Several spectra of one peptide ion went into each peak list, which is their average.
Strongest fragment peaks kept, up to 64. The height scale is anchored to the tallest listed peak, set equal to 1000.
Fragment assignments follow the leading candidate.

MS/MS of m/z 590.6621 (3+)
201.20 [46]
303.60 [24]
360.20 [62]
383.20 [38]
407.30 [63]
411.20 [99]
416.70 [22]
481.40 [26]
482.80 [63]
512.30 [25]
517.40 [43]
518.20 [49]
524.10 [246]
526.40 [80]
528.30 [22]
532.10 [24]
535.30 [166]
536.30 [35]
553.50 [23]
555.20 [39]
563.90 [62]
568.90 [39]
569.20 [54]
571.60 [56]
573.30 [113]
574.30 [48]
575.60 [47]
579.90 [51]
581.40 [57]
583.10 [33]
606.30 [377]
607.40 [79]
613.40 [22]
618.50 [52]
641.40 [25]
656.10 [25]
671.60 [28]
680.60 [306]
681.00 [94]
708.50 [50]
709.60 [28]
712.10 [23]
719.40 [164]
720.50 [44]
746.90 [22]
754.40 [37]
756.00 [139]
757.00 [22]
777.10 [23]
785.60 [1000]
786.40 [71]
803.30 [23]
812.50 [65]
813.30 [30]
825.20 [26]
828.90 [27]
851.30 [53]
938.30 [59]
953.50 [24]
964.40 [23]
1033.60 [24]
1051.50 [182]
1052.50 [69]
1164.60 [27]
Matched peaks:
y3 +M(ox)LK: 407.30
y4 +Q: 535.30
y5 +A: 606.30
y6 +I: 719.40
y6²⁺: 360.20
y12²⁺: 680.60
y14²⁺ +PI: 785.60
y15²⁺ +S: 828.90
b2 +IS: 201.20
b4 +PI: 411.20
b7 +PSI: 708.50
b10 +DDL: 1051.50
b10²⁺: 526.40
b11 +I: 1164.60
b14²⁺ +AQM(ox): 756.00
b15²⁺ +L: 812.50
y4-NH3: 518.20
y4+i: 536.30
y5+i: 607.40
b7+i: 709.60
y6+i: 720.50
b10+i: 1052.50
Top candidate: ISPIPSIDDLIAQM(ox)LK
Reliability: secure, 99%
Modified residues: oxidation on M14; Monoisotopic mass: 1768.9645 Da; Share of listed intensity explained: 63%; From protein: Dihydroxyacetone kinase 1 (dak1, O13902); Organism: Schizosaccharomyces pombe

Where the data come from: Sample source (organism): Schizosaccharomyces pombe. Ions fragmented via CID. Fragments were measured at unit resolution, so match them within 0.5 m/z.